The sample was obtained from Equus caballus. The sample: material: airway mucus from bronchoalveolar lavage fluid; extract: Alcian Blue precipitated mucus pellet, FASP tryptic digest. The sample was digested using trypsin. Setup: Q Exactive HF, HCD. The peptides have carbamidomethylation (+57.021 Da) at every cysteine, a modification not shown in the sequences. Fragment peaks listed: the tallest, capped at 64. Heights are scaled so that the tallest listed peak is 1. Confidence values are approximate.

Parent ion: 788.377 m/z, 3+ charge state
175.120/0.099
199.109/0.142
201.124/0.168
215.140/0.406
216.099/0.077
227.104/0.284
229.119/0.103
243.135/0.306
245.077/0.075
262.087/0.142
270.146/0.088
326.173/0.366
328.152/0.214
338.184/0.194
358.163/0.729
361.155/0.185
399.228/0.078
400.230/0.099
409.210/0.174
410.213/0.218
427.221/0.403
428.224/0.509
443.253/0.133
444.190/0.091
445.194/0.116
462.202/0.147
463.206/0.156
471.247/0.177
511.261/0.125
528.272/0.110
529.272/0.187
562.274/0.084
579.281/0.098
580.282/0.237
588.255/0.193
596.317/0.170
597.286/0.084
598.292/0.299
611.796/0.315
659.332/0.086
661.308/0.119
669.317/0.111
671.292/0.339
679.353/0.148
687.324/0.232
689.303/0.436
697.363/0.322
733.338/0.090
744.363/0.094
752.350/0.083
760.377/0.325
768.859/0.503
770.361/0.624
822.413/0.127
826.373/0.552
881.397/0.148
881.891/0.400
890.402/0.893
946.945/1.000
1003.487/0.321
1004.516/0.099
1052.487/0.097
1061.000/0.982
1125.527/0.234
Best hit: LEDLLQDAQDERDQLNEYR - firm
Mods: none; Intensity explained: 51%; Cleavages seen: 13 of 18; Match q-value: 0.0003; Organism: Equus caballus
Annotated peaks: y1 (175.120) | y2 (338.184) | y6 (822.413) | y9++ (611.796) | y10++ (669.317) | y11++ (733.338) | y12++ (768.859) | y13++ (826.373) | y14++ (890.402) | y15++ (946.945) | y16++ (1003.487) | y17++ (1061.000) | y18++ (1125.527) | b2 (243.135) | b3 (358.163) | b4 (471.247) | y14-H2O++ (881.397) | y14-NH3++ (881.891) | y17-NH3++ (1052.487) | a2 (215.140) | a4 (443.253) | internal DL-CO (201.124) | internal DL (229.119) | internal ED (245.077)